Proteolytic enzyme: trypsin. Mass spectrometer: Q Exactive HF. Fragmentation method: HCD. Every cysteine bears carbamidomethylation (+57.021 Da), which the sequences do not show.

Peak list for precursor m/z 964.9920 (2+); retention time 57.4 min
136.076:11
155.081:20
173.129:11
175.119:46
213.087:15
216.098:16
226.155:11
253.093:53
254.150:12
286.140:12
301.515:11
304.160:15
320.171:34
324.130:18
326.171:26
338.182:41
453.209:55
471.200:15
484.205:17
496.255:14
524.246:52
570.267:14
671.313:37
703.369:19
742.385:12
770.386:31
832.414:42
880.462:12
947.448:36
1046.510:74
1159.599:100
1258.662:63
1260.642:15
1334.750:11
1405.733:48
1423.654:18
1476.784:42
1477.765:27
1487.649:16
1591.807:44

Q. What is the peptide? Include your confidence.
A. SLHDAFVIVDEAQSLER - firm, 99%

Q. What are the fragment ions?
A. 173.129: a2, 175.119: y1, 216.098: internal QS, 253.093: internal HD, 304.160: y2, 320.171: b3-18, 324.130: internal HDA, 338.182: b3, 453.209: b4, 471.200: internal HDAF, 496.255: a5, 524.246: b5, 671.313: b6, 703.369: y6, 742.385: a7, 770.386: b7, 832.414: y7, 947.448: y8, 1046.510: y9, 1159.599: y10, 1258.662: y11, 1405.733: y12, 1476.784: y13, 1591.807: y14

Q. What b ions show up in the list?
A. b3, b4, b5, b6 and b7.